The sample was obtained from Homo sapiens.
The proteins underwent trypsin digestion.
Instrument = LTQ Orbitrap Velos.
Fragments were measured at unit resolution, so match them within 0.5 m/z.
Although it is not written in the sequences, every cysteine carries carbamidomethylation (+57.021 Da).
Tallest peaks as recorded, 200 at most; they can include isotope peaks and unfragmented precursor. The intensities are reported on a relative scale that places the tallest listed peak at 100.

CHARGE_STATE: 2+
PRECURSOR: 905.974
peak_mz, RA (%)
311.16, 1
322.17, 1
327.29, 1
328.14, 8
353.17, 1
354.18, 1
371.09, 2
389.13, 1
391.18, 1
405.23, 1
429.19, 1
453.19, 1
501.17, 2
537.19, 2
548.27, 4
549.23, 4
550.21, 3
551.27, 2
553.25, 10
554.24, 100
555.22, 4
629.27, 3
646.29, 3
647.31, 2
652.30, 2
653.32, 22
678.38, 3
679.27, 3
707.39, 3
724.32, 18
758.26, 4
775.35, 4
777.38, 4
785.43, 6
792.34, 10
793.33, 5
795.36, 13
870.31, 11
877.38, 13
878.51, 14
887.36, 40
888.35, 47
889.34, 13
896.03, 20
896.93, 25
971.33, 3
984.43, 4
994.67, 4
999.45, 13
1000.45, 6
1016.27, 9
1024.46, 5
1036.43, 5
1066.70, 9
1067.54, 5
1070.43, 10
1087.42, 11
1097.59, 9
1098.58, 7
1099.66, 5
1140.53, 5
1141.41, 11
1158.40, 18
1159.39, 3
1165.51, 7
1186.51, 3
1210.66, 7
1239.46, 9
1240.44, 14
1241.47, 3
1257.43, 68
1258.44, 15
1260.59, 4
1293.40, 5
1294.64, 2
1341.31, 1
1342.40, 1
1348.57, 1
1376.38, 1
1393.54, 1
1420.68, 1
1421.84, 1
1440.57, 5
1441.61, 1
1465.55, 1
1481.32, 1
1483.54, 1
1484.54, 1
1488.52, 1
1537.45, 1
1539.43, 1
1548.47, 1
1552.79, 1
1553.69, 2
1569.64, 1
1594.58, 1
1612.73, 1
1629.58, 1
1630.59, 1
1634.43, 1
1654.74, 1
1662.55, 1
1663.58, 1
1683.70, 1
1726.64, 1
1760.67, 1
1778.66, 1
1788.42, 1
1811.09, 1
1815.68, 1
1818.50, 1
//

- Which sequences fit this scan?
  QEIFQEQLAAVPEFR[Label:13C(6)] - high, 99%

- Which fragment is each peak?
  328.14 → y2
554.24 → y4
653.32 → y5
724.32 → y6
795.36 → y7
1036.43 → y9
1165.51 → y10
1440.57 → y12
1553.69 → y13
371.09 → b3
646.29 → b5
775.35 → b6
1087.42 → b9
1158.40 → b10
1257.43 → b11
537.19 → y4-NH3
707.39 → y6-NH3
629.27 → b5-NH3
758.26 → b6-NH3
999.45 → b8-NH3
1070.43 → b9-NH3
1140.53 → b10-H2O
1141.41 → b10-NH3
1239.46 → b11-H2O
1240.44 → b11-NH3
896.93 → p-H2O++
555.22 → y4 isotope
1000.45 → b8-NH3 isotope
1159.39 → b10 isotope
1241.47 → b11-NH3 isotope
1258.44 → b11 isotope
1441.61 → y12 isotope

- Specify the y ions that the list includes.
  y2, y4, y5, y6, y7, y9, y10, y12 and y13.

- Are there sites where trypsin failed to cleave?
  None.

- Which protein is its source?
  Coatomer subunit gamma-1 (COPG1, Q9Y678), residues 610 to 624.

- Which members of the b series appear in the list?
  b3, b5, b6, b9, b10 and b11.